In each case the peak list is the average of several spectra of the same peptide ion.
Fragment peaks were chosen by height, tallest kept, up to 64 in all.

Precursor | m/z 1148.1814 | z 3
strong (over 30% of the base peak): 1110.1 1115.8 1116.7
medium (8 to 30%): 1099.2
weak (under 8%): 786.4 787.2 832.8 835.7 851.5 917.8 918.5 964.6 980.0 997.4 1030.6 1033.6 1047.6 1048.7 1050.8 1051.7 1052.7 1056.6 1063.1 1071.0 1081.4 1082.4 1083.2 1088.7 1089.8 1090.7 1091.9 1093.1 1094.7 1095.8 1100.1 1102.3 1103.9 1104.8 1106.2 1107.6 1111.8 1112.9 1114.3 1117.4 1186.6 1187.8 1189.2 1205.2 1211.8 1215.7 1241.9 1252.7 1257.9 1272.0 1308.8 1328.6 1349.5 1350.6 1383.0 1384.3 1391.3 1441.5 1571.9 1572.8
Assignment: YLT[+79.9663]ERSNLEYMEYVNENYSLQEQYKR (uncertain); else YLTERS[+79.9663]NLEYMEYVNENYSLQEQYKR (outside chance); else Y[+79.9663]LTERSNLEYMEYVNENYSLQEQYKR (outside chance)
Positional isomers that this scan does not fully resolve.
Peak assignments (top candidate): y6 (851.5) | y7 (964.6) | y12 (1571.9) | b9 (1186.6) | b10 (1349.5) | precursor-H3PO4³⁺ (1115.8) | y12 13C (1572.8)

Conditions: organism=Plasmodium falciparum. The method of fragmentation was CID. Fragment m/z values are accurate only to about 0.5.